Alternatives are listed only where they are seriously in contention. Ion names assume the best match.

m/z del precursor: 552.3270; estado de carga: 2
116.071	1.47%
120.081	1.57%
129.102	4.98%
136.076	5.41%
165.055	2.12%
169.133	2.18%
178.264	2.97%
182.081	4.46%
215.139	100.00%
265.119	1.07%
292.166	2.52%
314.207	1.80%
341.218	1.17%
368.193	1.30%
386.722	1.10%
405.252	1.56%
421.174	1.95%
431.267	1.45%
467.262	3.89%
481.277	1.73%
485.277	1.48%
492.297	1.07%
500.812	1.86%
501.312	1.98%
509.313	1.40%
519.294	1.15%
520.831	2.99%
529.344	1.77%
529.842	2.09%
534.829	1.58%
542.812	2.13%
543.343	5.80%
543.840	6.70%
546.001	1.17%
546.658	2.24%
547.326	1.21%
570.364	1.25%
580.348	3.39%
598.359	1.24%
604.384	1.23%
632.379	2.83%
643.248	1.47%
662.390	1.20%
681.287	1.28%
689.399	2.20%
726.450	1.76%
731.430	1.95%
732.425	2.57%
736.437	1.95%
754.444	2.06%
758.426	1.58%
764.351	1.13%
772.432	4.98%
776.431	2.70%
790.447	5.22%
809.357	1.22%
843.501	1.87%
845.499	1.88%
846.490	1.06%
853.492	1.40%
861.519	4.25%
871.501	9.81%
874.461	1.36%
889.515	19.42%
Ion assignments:
215.139  y2
314.207  y3
292.166  b2
405.252  b3
519.294  b5
632.379  b6
689.399  b7
790.447  b8
889.515  b9
772.432  b8-H2O
386.722  b8-H2O²⁺
871.501  b9-H2O
485.277  b10-NH3²⁺
604.384  a6
861.519  a9
341.218  int. IGGI
136.076  imm Y
Call: YKIGGIGTVPV (prob. 0.99)
Elemental formula: C52H86N12O14 | Theoretical neutral mass: 1102.6386 Da | Precursor mass error: +0.7 ppm | Share of listed intensity explained: 63% | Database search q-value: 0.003 | Residues the ladder does not order: Y1-K2, P10-V11

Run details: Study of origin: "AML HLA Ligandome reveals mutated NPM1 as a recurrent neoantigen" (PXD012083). The sample originates from Homo sapiens. Sample details: clinical group: acute myeloid leukemia; extract: HLA-bound peptides (immunoprecipitation). The samples were not digested with a protease. The technique used to fragment the peptides was HCD.